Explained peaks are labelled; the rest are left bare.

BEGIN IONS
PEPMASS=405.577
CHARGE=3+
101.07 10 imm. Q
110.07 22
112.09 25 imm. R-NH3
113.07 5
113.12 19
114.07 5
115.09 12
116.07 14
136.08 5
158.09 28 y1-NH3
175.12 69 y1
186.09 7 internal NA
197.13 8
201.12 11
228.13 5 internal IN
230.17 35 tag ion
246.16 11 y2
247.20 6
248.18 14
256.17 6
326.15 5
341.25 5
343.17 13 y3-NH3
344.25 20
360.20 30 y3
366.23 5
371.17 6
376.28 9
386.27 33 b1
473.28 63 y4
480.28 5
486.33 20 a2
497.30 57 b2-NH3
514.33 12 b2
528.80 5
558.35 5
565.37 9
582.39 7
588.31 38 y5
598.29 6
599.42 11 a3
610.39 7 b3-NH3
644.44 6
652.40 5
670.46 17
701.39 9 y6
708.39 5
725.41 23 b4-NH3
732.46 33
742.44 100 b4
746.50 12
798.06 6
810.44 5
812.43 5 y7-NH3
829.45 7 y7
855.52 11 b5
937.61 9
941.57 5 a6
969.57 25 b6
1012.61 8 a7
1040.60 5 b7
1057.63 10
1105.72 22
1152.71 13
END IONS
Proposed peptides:
1) [TMT6plex]-RQIDINAR 0.99
Formula: C48[13C]4H92N17[15N]O15
Calculated monoisotopic mass: 1213.7094 Da
Explained intensity: 65%
Bond coverage: 7 of 7
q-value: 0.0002
Measured neutral mass: 1213.709 Da

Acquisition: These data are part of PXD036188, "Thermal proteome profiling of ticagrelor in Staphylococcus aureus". The sample was taken from Staphylococcus aureus. Recorded for this sample: tmt mix: ticagrelor doses and temperatures (2D thermal proteome profiling). Proteolytic enzyme: trypsin. The mass spectrometer was Q Exactive.